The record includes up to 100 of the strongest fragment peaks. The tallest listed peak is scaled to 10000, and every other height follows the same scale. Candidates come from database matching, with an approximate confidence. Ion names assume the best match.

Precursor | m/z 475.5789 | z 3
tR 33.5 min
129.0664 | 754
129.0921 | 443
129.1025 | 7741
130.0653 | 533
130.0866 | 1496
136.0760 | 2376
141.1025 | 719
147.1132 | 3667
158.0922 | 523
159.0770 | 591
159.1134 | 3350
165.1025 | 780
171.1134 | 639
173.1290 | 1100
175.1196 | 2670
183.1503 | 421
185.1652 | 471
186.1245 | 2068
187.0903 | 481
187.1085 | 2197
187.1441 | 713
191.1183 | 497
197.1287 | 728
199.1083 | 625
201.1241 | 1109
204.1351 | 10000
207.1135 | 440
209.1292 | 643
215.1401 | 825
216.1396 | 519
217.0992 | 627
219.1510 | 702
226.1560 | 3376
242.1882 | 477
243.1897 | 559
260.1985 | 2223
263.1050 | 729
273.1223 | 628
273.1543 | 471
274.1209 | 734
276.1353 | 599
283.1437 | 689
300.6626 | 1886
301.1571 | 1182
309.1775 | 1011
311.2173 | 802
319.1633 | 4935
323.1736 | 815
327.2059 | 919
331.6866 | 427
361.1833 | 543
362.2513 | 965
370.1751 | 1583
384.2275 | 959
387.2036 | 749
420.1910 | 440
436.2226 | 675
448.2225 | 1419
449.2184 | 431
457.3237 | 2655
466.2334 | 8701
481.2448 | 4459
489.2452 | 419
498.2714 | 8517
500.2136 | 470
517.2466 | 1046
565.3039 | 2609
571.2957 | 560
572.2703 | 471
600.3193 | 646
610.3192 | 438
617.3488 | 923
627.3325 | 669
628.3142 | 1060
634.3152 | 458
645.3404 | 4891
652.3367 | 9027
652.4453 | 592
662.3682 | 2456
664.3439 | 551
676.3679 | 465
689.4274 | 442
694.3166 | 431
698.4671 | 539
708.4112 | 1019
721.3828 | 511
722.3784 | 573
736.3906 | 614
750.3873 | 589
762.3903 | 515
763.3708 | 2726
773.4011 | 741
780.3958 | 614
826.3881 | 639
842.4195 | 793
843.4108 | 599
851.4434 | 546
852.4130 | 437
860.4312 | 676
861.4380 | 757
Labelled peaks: 147.1132 -> y1; 204.1351 -> y2; 319.1633 -> y3; 466.2334 -> y4; 565.3039 -> y5; 652.3367 -> y6; 780.3958 -> y7; 226.1560 -> b2; 327.2059 -> b3; 384.2275 -> b4; 498.2714 -> b5; 645.3404 -> b6; 323.1736 -> b6^2+; 773.4011 -> b7; 387.2036 -> b7^2+; 860.4312 -> b8; 129.1025 -> y1-H2O; 130.0866 -> y1-NH3; 186.1245 -> y2-H2O; 187.1085 -> y2-NH3; 448.2225 -> y4-H2O; 762.3903 -> y7-H2O; 763.3708 -> y7-NH3; 209.1292 -> b2-NH3; 481.2448 -> b5-NH3; 627.3325 -> b6-H2O; 628.3142 -> b6-NH3; 842.4195 -> b8-H2O; 843.4108 -> b8-NH3; 617.3488 -> a6; 159.0770 -> int TG; 171.1134 -> int PT-CO; 199.1083 -> int PT; 263.1050 -> int FD; 273.1223 -> int TGN; 276.1353 -> int FQ; 370.1751 -> int PTGN; 420.1910 -> int TGNF; 517.2466 -> int PTGNF
Putative IDs:
#1 KPTGNFQSVFDGK 99%
Precursor error: +3.7 ppm
Bonds covered: 11 of 12
Precursor neutral mass: 1423.715 Da

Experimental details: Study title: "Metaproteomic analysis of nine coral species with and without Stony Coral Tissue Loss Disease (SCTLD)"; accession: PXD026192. Sample details: organism: Pseudodiploria clivosa; material: coral nubbin (tissue with skeleton). Digestion was done with trypsin. The measurements were made on Orbitrap Fusion Lumos.